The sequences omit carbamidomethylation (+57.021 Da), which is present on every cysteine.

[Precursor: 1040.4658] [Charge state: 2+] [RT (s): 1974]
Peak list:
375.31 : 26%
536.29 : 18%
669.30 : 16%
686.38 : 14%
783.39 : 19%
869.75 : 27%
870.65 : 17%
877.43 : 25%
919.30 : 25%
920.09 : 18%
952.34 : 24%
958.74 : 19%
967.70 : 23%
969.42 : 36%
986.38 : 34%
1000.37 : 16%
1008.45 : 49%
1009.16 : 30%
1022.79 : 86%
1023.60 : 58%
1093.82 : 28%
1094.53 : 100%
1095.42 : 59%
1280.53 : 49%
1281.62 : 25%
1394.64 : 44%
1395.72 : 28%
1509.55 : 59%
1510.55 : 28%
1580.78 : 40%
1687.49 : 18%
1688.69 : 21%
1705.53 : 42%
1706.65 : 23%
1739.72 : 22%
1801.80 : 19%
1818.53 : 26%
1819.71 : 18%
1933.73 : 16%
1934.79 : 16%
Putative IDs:
- AGNVGTADNWGCNM[+15.9949]QIIDK, near certain, 99%
Monoisotopic mass: 2078.9150 Da
Matched intensity: 66%
Bonds covered: 11 of 18
Measured neutral mass: 2078.917 Da
Order not fixed by the main ion series: A1-N3, G5-T6, G11-C12, N13-I16
Labelled peaks:
375.31  y3
669.30  b8-NH3
686.38  b8
783.39  b9-NH3
869.75  y15++
877.43  y7
919.30  y16++
969.42  b10-NH3
986.38  b10
1094.53  y9
1095.42  y9 isotope
1280.53  y10
1281.62  y10 isotope
1394.64  y11
1395.72  y11 isotope
1509.55  y12
1510.55  y12 isotope
1580.78  y13
1687.49  b16-H2O
1705.53  b16
1706.65  b16 isotope
1801.80  b17-NH3
1818.53  b17
1819.71  b17 isotope
1933.73  b18
1934.79  b18 isotope

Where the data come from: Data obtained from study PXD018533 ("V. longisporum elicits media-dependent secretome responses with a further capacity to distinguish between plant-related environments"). Species: Verticillium longisporum. Sample conditions: strain: Vl43; material: culture supernatant (exoproteome); medium: simulated xylem medium; time: 4 days in test medium after 4 days pre-culture. Protein digestion was performed with trypsin. The instrument in this experiment was LTQ Orbitrap Velos; ions were fragmented by CID. The fragment scans are low resolution (about ±0.5 m/z).